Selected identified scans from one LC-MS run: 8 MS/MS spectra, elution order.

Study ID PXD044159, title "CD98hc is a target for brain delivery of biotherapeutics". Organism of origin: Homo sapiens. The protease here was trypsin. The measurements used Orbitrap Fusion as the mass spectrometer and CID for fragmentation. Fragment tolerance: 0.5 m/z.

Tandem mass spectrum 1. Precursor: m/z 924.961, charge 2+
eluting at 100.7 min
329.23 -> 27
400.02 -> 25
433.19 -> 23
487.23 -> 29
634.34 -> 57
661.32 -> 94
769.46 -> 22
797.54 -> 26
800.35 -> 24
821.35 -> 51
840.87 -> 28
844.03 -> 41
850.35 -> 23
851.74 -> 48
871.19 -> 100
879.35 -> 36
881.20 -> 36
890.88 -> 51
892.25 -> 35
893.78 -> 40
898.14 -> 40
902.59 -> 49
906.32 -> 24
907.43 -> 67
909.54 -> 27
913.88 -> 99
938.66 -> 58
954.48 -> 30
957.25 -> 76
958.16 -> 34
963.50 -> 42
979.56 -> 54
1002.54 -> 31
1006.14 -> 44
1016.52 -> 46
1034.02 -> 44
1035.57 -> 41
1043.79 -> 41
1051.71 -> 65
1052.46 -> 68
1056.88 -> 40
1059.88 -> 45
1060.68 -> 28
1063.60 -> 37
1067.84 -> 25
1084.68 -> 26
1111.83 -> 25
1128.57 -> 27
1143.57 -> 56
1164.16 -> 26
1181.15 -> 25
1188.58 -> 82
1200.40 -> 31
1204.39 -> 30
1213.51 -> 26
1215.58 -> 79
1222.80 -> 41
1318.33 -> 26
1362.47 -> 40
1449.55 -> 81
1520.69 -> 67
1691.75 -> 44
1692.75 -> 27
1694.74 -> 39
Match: (tmt)-VASFYC(cam)AC(cam)PMGK(tmt)
Assignment confidence: 0.99
PTMs: a TMT 6/10/11-plex tag on the N-terminus, carbamidomethylation on C6, carbamidomethylation on C8 and a TMT 6/10/11-plex tag on K12
Chemical formula: C76[13C]8H131N17[15N]2O21S3
Fragment matches: [(661.32, "y4"), (1188.58, "b8"), (1449.55, "y10"), (1215.58, "y8"), (1052.46, "y7"), (1520.69, "y11"), (634.34, "b4"), (821.35, "y5"), (1362.47, "y9"), (892.25, "y6"), (487.23, "b3"), (329.23, "b1"), (797.54, "b5"), (433.19, "y2"), (769.46, "a5")]

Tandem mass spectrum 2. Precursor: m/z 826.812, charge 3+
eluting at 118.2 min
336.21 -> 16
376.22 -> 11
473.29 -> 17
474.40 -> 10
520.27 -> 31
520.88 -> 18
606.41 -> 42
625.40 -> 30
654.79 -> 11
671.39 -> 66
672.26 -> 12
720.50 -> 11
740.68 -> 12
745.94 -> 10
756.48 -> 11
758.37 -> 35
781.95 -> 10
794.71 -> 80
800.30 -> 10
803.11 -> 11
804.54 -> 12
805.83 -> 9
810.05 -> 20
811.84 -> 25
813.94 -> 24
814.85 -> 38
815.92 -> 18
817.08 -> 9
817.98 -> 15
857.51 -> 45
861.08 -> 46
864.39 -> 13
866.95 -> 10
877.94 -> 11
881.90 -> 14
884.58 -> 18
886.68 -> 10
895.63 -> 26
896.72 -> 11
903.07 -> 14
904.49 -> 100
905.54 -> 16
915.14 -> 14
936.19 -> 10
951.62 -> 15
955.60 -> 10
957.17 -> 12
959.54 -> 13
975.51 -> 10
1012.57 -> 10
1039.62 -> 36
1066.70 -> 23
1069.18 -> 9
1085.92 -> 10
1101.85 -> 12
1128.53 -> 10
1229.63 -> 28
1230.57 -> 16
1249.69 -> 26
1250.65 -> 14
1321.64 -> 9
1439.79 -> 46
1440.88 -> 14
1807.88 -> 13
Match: (tmt)-TAPVASTPSSTPIPALSPPTK(tmt)
Assignment confidence: 0.90
PTMs: a TMT 6/10/11-plex tag on the N-terminus and a TMT 6/10/11-plex tag on K21
Chemical formula: C106[13C]8H190N24[15N]2O34
Fragment matches: [(904.49, "b17^2"), (671.39, "y4"), (861.08, "b16^2"), (1439.79, "b13"), (857.51, "b7"), (606.41, "b11-18^2"), (1039.62, "y8"), (758.37, "y5"), (520.27, "y8^2"), (625.40, "y10^2"), (1229.63, "b11"), (895.63, "b17-18^2"), (1249.69, "y10"), (811.84, "y14^2"), (336.21, "y4^2"), (1230.57, "b11 M+1"), (1440.88, "b13 M+1"), (1250.65, "y10 M+1"), (1807.88, "b17"), (804.54, "b15^2"), (672.26, "y4 M+1"), (654.79, "b12-18^2"), (756.48, "b6"), (720.50, "b13^2"), (376.22, "y1"), (1128.53, "b10")]

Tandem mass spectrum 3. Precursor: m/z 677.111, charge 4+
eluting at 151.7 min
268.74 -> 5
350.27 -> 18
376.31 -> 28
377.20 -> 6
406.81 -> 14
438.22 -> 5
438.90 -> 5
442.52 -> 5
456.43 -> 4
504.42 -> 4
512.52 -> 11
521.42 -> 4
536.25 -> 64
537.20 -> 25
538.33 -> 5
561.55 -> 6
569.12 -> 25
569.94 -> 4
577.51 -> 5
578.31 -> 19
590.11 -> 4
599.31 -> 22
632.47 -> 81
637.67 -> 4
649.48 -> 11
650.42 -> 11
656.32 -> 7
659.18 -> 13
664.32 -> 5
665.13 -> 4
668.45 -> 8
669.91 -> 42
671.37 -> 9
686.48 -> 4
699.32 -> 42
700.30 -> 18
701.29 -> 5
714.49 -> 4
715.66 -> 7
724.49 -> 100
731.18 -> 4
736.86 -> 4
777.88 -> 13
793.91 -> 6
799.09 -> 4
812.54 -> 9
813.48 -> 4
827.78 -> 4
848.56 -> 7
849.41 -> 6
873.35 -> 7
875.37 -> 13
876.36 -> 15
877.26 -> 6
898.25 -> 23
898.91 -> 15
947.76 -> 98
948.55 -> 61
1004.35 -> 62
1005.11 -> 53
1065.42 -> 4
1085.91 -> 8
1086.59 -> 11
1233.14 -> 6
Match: (tmt)-AMETWLSADPQHVVVLYC(cam)K(tmt)
Assignment confidence: 0.99
PTMs: a TMT 6/10/11-plex tag on the N-terminus, carbamidomethylation on C18 and a TMT 6/10/11-plex tag on K19
Chemical formula: C117[13C]8H195N27[15N]2O33S2
Fragment matches: [(947.76, "b15^2"), (536.25, "y2"), (1004.35, "b16^2"), (699.32, "y3"), (376.31, "y1"), (537.20, "y2 M+1"), (898.25, "b14^2"), (350.27, "y3^2"), (700.30, "y3 M+1"), (406.81, "y4^2"), (812.54, "y4"), (793.91, "y11^2"), (377.20, "y1 M+1"), (268.74, "y2^2"), (799.09, "b12^2"), (456.43, "y5^2"), (813.48, "y4 M+1")]

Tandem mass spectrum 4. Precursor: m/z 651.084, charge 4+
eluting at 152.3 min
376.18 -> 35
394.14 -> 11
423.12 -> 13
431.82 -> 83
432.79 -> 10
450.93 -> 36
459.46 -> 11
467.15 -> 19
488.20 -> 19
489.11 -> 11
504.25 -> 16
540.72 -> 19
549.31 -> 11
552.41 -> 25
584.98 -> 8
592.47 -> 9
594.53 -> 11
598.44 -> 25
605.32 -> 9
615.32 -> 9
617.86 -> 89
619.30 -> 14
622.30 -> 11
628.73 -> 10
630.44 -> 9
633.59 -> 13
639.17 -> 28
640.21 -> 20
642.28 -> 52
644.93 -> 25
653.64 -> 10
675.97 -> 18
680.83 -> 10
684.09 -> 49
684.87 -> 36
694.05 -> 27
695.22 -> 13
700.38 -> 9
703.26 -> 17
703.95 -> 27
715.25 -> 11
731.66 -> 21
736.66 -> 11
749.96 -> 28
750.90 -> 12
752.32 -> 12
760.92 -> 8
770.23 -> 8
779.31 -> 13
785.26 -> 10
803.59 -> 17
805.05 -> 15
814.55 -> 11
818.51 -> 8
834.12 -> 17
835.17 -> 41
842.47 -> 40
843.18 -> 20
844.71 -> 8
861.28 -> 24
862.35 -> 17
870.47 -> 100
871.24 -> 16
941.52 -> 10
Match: (tmt)-AAAC(cam)TTLGQMATDFAPNFQK(tmt)
Assignment confidence: 0.99
PTMs: a TMT 6/10/11-plex tag on the N-terminus, carbamidomethylation on C4 and a TMT 6/10/11-plex tag on K20
Chemical formula: C108[13C]8H183N27[15N]2O34S2
Fragment matches: [(870.47, "b15^2"), (617.86, "b10^2"), (431.82, "y5^2"), (684.09, "y10^2"), (835.17, "b14^2"), (842.47, "y13^2"), (376.18, "y1"), (749.96, "y11^2"), (703.95, "b12^2"), (504.25, "y2")]

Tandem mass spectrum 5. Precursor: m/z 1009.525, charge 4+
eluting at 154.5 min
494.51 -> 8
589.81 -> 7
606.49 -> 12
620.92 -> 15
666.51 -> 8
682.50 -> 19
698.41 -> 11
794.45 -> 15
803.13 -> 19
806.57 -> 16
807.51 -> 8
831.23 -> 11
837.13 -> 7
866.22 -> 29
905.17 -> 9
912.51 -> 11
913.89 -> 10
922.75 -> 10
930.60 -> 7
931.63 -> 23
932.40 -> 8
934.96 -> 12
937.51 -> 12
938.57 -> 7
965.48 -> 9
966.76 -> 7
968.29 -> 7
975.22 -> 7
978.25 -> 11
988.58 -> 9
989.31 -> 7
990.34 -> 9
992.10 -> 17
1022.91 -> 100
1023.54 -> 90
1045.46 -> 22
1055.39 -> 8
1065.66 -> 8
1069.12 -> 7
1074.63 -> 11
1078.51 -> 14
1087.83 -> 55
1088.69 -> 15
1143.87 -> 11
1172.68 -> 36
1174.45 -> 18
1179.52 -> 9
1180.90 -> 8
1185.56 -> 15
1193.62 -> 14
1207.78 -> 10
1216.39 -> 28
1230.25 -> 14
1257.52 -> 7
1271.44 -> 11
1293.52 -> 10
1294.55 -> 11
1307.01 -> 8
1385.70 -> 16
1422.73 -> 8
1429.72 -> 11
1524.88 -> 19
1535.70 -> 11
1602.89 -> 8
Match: (tmt)-NYVTVMQNNPLTSGLEPSPPQC(cam)DYIRPSLTGK(tmt)
Assignment confidence: 0.90
PTMs: a TMT 6/10/11-plex tag on the N-terminus, carbamidomethylation on C22 and a TMT 6/10/11-plex tag on K32
Chemical formula: C171[13C]8H286N44[15N]2O55S2
Fragment matches: [(1022.91, "y16^2"), (1087.83, "y17^2"), (1172.68, "y19^2"), (1216.39, "y20^2"), (1524.88, "b25^2"), (682.50, "y16^3"), (806.57, "b5"), (1185.56, "b20^2"), (937.51, "b6"), (606.49, "b3"), (1179.52, "b8"), (1065.66, "b7"), (1602.89, "b26^2"), (494.51, "y7^2"), (807.51, "b5 M+1"), (938.57, "b6 M+1")]

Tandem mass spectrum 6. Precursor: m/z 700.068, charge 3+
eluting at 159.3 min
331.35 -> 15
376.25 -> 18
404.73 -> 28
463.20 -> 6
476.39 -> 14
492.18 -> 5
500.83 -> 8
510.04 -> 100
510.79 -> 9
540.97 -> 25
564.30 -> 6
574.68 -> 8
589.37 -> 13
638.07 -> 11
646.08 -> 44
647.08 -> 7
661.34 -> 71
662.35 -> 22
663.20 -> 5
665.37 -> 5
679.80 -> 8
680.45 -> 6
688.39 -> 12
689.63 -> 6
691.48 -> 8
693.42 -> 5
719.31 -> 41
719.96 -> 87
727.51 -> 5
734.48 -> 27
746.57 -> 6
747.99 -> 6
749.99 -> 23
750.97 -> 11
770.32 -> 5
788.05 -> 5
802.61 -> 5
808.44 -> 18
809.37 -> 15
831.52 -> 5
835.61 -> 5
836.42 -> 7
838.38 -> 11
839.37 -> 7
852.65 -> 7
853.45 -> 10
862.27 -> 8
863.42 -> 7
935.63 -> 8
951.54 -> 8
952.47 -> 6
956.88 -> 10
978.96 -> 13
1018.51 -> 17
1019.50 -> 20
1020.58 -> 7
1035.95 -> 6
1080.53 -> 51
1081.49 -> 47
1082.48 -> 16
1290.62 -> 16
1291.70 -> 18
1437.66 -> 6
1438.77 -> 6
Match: (tmt)-ISSSSFIEPIFPTSK(tmt)
Assignment confidence: 0.99
PTMs: a TMT 6/10/11-plex tag on the N-terminus and a TMT 6/10/11-plex tag on K15
Chemical formula: C92[13C]8H158N18[15N]2O28
Fragment matches: [(510.04, "y7^2"), (661.34, "y4"), (1080.53, "b8"), (646.08, "b10^2"), (719.31, "b11^2"), (404.73, "y5^2"), (540.97, "b8^2"), (662.35, "y4 M+1"), (376.25, "y1"), (808.44, "y5"), (1018.51, "y7"), (1290.62, "b10"), (331.35, "y4^2"), (476.39, "b7^2"), (589.37, "b9^2"), (838.38, "b6"), (853.45, "b14-18^2 or b14-17^2"), (500.83, "y7-18^2"), (862.27, "b14^2"), (691.48, "b5"), (951.54, "b7"), (839.37, "b6 M+1"), (1438.77, "b11 M+1"), (1437.66, "b11"), (564.30, "y3"), (463.20, "y2"), (952.47, "b7 M+1"), (747.99, "y11^2")]

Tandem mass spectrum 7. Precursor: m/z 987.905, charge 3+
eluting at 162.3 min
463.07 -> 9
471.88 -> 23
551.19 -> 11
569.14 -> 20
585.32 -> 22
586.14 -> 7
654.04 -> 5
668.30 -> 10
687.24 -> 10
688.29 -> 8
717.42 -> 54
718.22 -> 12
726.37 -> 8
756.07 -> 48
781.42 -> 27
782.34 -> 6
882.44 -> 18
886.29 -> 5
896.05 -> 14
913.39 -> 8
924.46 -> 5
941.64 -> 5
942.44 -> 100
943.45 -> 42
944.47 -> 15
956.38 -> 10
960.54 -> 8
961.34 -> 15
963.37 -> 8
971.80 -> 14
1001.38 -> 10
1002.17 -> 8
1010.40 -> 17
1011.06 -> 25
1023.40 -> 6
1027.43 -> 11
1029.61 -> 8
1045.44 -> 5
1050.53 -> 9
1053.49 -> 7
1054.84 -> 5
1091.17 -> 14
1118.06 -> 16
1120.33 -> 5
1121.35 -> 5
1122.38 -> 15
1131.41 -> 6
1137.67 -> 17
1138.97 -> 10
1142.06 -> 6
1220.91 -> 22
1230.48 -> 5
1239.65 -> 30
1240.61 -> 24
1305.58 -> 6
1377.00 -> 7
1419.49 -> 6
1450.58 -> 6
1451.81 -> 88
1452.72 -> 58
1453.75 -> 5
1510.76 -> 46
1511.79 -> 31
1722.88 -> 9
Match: (tmt)-IEIPVTPTGQSVPSSPSIPGTPTLK(tmt)
Assignment confidence: 0.90
PTMs: a TMT 6/10/11-plex tag on the N-terminus and a TMT 6/10/11-plex tag on K25
Chemical formula: C128[13C]8H227N29[15N]2O41
Fragment matches: [(942.44, "y7"), (1451.81, "b12"), (1452.72, "b12 M+1"), (717.42, "b12-18^2"), (756.07, "y13^2"), (1510.76, "y13"), (943.45, "y7 M+1"), (1511.79, "y13 M+1"), (1239.65, "y10"), (781.42, "b5"), (1011.06, "b18^2"), (1240.61, "y10 M+1"), (471.88, "y7^2"), (585.32, "b3"), (882.44, "b6"), (1137.67, "b9"), (1091.17, "y20^2"), (687.24, "y4"), (1001.38, "b18-18^2"), (1050.53, "b19-18^2 or b19-17^2"), (1722.88, "b15"), (913.39, "y16^2"), (726.37, "b12^2"), (586.14, "b3 M+1"), (782.34, "b5 M+1"), (941.64, "y17^2"), (924.46, "y7-18")]

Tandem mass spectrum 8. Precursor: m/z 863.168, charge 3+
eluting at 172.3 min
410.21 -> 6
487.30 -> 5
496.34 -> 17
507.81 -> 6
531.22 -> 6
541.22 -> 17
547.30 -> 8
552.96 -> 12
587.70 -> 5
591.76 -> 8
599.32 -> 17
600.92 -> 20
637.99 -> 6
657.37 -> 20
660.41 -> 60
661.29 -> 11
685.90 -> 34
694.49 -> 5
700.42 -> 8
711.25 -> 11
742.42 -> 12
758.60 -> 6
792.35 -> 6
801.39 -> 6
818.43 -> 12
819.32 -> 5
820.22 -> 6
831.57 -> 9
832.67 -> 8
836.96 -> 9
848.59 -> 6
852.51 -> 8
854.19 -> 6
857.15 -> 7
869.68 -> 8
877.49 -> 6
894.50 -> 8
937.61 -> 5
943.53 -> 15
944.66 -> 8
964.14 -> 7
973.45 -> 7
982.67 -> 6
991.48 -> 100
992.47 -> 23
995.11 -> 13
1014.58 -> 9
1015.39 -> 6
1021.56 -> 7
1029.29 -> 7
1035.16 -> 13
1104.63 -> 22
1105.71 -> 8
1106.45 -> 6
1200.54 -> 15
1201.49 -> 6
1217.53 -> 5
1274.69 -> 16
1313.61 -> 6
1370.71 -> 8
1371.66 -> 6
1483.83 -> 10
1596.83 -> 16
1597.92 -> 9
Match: (tmt)-LIMAGTVVWIGILVYTDPAGLR
Assignment confidence: 0.90
PTMs: a TMT 6/10/11-plex tag on the N-terminus
Chemical formula: C119[13C]4H200N27[15N]O30S
Fragment matches: [(991.48, "y9"), (685.90, "b11^2"), (992.47, "y9 M+1"), (1104.63, "y10"), (657.37, "b10^2"), (496.34, "y9^2 or y5-17"), (1596.83, "b13"), (1274.69, "y12"), (1200.54, "b9 or y11-17"), (552.96, "y10^2"), (742.42, "b12^2"), (711.25, "y7-18"), (1483.83, "b12"), (836.96, "y15^2"), (1597.92, "b13 M+1"), (1014.58, "b8"), (1370.71, "b11 or y13-17"), (1105.71, "y10 M+1"), (857.15, "parent-18^3"), (973.45, "y9-18"), (1015.39, "b8 M+1"), (1313.61, "b10"), (637.99, "y12^2"), (848.59, "b14^2"), (877.49, "y16-18^2"), (1217.53, "y11"), (694.49, "y13^2")]